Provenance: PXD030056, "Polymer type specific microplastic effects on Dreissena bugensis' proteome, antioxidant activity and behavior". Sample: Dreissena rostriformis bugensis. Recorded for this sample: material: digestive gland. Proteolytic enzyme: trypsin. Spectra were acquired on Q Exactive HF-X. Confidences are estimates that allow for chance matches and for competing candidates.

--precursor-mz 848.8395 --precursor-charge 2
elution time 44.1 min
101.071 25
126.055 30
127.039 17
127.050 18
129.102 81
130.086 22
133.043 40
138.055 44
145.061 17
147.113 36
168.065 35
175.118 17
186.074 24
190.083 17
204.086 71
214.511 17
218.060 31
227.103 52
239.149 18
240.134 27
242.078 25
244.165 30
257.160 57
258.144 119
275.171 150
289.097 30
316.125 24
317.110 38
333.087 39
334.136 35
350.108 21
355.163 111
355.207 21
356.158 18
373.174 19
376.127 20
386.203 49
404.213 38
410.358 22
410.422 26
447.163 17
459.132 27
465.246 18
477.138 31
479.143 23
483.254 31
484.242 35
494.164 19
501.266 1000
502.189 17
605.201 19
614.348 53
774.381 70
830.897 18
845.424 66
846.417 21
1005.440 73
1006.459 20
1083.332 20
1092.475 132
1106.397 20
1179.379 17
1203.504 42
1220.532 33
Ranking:
* GSDGC[+57.0215]QSC[+57.0215]AC[+57.0215]IPEQK (very strong)
Chemical formula: C64H105N21O27S3; Theoretical neutral mass: 1695.6651 Da; Error: -0.4 ppm; Matched intensity: 79%; Backbone bonds with an ion: 12 of 14; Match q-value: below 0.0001; Measured neutral mass: 1695.664 Da
Peaks accounted for: 501.266 y4, 275.171 y2, 1092.475 y9, 258.144 y2-NH3, 355.163 internal PEQ, 129.102 y1-H2O, 1005.440 y8, 774.381 y6, 845.424 y7, 257.160 y2-H2O, 614.348 y5, 227.103 internal PE, 386.203 y3-H2O, 1203.504 y10-NH3, 133.043 imm C(cam), 333.087 internal DGC[+57.0215], 404.213 y3, 317.110 b4, 147.113 y1, 484.242 y4-NH3, 1220.532 y10, 477.138 b5, 483.254 y4-H2O, 218.060 internal GC[+57.0215], 289.097 internal C[+57.0215]Q, 459.132 b5-H2O, 101.071 imm Q, 242.078 b3-H2O, 130.086 y1-NH3, 1083.332 b10, 376.127 internal C[+57.0215]QS, 605.201 b6, 127.050 b2-H2O, 1179.379 b11-NH3, 145.061 b2, 447.163 internal QSC[+57.0215]A